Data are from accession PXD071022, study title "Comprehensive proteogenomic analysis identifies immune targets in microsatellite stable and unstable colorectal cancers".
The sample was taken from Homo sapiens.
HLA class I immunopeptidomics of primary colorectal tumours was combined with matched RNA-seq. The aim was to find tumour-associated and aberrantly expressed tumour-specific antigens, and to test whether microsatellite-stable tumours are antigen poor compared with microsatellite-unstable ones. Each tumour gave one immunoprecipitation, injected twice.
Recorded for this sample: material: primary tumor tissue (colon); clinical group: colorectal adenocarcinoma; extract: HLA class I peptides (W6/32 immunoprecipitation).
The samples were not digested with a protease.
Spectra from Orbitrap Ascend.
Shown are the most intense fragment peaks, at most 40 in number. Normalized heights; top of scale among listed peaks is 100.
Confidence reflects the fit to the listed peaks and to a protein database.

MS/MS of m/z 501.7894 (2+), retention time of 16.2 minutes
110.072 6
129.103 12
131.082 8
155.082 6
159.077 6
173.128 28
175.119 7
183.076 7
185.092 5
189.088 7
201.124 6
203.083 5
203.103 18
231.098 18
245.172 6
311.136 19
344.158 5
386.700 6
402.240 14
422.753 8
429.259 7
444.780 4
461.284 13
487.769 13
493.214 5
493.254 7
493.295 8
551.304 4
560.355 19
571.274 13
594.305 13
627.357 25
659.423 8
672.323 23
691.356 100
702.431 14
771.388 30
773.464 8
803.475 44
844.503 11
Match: SAANVVSAKR [secure, 99%]
Modifications: none
Calculated monoisotopic mass: 1001.5618 Da
Mass error: +2.4 ppm
Bond coverage: 6 of 9
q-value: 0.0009
Source protein: E3 SUMO-protein ligase ZBED1 (ZBED1, O96006)
Organism: Homo sapiens
Measured neutral mass: 1001.564 Da
Matched peaks:
175.12: y1
461.28: y4
560.36: y5
659.42: y6
773.46: y7
844.50: y8
422.75: y8 2+
159.08: b2
344.16: b4
131.08: a2